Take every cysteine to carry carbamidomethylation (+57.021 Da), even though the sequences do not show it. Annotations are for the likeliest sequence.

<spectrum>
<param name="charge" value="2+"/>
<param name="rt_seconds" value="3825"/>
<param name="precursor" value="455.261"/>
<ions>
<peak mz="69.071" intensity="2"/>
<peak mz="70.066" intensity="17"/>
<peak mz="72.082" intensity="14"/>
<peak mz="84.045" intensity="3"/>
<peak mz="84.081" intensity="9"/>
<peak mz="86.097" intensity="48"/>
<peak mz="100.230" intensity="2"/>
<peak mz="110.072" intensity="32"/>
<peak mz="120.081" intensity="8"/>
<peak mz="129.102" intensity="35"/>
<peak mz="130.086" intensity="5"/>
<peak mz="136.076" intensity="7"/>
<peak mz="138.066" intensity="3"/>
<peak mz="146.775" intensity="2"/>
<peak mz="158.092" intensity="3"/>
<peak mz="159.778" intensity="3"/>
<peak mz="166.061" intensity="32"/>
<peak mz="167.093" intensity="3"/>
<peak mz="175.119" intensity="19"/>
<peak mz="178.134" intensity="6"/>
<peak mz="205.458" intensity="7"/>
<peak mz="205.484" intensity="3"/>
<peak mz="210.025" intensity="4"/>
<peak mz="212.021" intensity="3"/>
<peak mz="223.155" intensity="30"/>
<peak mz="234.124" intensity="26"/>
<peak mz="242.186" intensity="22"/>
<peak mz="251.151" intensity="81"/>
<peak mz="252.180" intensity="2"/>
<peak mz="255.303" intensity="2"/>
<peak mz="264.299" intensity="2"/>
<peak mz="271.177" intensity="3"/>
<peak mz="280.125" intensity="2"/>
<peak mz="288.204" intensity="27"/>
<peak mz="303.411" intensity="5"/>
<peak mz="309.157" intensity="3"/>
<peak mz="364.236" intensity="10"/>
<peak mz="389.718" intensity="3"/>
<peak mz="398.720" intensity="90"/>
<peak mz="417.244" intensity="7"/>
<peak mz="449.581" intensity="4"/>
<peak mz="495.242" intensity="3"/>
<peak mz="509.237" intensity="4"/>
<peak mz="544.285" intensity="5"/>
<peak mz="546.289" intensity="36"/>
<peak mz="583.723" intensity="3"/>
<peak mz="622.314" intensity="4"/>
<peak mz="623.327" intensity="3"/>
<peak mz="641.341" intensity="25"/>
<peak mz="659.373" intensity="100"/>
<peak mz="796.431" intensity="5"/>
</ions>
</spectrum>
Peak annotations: 659.373: y5, 398.720: y6(2+), 251.151: b2, 86.097: imm L/I, 546.289: y4, 110.072: imm H, 223.155: a2, 288.204: y2, 175.119: y1, 364.236: b3, 417.244: y3, 796.431: y6, 509.237: internal HLQ[Deamidated]E, 622.314: b5, 158.092: y1-NH3, 84.045: imm E-H2O, 271.177: y2-NH3, 389.718: y6-H2O(2+)
Candidate sequences:
1) LHLQ[Deamidated]ELR, doubtful, 35%
2) HLLQ[Deamidated]ELR, doubtful, 20%
3) HLIQ[Deamidated]ELR, doubtful, 20%
4) something unlisted, doubtful, 25%
Precursor neutral mass: 908.507 Da

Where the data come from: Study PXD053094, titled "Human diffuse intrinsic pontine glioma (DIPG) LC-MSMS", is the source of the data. Derived from Homo sapiens. Conditions of this sample: material: anti-Flag immunoprecipitate from whole-cell lysate; extract: Flag affinity pull-down, SDS-PAGE gel bands. Digest: trypsin. How were the spectra acquired? On Q Exactive HF, using HCD.